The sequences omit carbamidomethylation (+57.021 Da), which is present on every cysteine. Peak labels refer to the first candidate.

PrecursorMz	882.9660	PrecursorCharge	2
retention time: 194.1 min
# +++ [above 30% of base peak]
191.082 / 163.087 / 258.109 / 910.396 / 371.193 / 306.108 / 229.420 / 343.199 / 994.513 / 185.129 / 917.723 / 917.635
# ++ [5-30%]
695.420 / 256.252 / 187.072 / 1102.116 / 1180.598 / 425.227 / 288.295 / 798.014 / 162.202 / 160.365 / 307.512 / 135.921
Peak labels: y8 994.513 | y10 1180.598 | b2 185.129 | b4 371.193 | a4 343.199
ID: LAGEITSVIDYVEDIK (0.90)
PTMs: none
Chemical formula: C79H129N17O28
Explained intensity: 21%
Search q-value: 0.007

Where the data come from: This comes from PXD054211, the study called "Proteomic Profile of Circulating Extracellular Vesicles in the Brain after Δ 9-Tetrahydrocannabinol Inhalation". The biological material was derived from Rattus norvegicus. Peptides were generated by digestion with trypsin. MS instrument: Q Exactive HF-X.